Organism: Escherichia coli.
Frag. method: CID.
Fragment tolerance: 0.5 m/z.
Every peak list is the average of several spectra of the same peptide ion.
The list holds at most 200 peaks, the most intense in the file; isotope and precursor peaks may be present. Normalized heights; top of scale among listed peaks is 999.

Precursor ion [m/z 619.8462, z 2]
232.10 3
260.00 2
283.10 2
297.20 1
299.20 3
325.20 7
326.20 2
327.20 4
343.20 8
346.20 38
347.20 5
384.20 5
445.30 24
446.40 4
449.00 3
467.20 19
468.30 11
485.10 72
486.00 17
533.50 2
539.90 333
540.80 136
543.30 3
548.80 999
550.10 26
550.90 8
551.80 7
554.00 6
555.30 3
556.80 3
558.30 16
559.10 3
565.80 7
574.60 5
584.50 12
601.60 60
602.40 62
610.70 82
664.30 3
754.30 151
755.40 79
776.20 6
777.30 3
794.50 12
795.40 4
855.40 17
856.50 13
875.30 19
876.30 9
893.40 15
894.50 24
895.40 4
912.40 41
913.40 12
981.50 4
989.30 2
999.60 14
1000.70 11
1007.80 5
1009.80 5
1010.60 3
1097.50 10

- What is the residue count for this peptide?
  A total of 13 residues.

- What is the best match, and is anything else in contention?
    AAPSGTPVLVNGR	0.99

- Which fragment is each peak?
  346.20 [y3], 445.30 [y4], 446.40 [y4 isotope], 485.10 [b6], 486.00 [b6 isotope], 539.90 [y11-H2O(2+)], 548.80 [y11(2+)], 610.70 [parent-H2O(2+)], 754.30 [y7], 755.40 [y7 isotope], 894.50 [y9-H2O], 912.40 [y9], 913.40 [y9 isotope]

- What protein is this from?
  Alanine racemase, biosynthetic (alr, P0A6B4), residues 281 to 293.